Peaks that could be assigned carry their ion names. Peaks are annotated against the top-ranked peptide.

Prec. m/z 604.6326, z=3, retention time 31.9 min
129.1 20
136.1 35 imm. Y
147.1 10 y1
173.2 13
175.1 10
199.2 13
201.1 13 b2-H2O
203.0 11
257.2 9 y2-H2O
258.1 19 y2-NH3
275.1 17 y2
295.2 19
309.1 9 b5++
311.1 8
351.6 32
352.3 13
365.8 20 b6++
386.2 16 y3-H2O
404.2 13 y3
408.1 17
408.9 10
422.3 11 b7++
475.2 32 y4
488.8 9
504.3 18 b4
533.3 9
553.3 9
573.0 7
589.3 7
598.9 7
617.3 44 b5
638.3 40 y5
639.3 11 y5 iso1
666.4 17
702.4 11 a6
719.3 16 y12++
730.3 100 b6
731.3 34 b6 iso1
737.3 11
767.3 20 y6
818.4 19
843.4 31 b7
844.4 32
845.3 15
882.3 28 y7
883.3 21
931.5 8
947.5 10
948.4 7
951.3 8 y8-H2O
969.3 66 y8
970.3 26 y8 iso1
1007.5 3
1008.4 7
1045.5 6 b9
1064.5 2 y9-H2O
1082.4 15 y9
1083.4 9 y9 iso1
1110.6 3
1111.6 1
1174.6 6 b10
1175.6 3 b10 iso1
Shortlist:
#1 AM(+15.99)RELLLSDEYAEQK	0.99
Elemental formula: C77H126N20O28S
Theoretical neutral mass: 1810.8771 Da
Precursor error: -0.6 ppm
Share of listed intensity explained: 66%
Backbone bonds with an ion: 12 of 14
Order not fixed by the main ion series: A1-R3

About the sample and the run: The proteins had been digested by trypsin. Measured on Orbitrap Fusion (HCD). Fragments were measured at unit resolution, so match them within 0.5 m/z.